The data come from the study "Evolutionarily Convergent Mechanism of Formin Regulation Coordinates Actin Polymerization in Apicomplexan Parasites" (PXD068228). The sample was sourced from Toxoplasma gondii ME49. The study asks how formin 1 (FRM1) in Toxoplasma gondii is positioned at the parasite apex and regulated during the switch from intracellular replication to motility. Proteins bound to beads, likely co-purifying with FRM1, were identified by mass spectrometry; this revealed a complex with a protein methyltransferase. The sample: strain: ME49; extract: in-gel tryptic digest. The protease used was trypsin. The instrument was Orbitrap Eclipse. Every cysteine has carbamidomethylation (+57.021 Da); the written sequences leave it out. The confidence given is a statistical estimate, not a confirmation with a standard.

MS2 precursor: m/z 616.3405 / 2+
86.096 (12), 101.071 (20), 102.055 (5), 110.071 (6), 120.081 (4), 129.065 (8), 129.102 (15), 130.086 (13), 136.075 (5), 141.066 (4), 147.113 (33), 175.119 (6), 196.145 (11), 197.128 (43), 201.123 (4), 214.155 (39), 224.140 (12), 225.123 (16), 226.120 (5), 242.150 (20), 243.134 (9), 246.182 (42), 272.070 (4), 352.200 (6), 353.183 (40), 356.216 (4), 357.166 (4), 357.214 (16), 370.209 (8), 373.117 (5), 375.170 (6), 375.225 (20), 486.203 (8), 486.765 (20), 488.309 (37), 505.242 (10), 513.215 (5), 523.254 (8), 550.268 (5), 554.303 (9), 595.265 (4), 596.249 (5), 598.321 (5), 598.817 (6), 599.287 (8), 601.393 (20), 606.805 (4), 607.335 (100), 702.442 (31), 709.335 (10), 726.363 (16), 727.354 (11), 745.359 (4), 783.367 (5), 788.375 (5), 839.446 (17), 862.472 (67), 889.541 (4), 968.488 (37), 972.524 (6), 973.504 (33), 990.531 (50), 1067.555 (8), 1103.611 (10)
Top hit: QLQCTILEVK
Certainty: 99%
Modifications: only the fixed ones
Explained intensity: 78%
Cleavages seen: 9 of 9
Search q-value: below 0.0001
Protein match: Eukaryotic translation initiation factor 5B (TGME49_214270, S8GDQ5)
Protein positions: 781-790
Taxon: Toxoplasma gondii
Precursor neutral mass: 1230.666 Da
Order not fixed by the main ion series: none
What each peak is: [(147.113, "y1 +K"), (246.182, "y2 +V"), (375.225, "y3 +E"), (488.309, "y4 +L"), (601.393, "y5 +I"), (702.442, "y6 +T"), (862.472, "y7 +C"), (990.531, "y8 +Q"), (1103.611, "y9 +L"), (242.150, "b2 +QL"), (370.209, "b3 +Q"), (129.102, "y1-H2O"), (130.086, "y1-NH3"), (357.214, "y3-H2O"), (972.524, "y8-H2O"), (973.504, "y8-NH3"), (486.765, "y8-H2O^2"), (224.140, "b2-H2O"), (225.123, "b2-NH3"), (352.200, "b3-H2O"), (353.183, "b3-NH3"), (513.215, "b4-NH3"), (726.363, "b6-H2O"), (839.446, "b7-H2O"), (968.488, "b8-H2O"), (1067.555, "b9-H2O"), (101.071, "a1"), (214.155, "a2"), (607.335, "parent-H2O^2"), (243.134, "internal-LE"), (356.216, "internal-ILE"), (375.170, "internal-CTI"), (86.096, "immonium L/I"), (102.055, "immonium E")]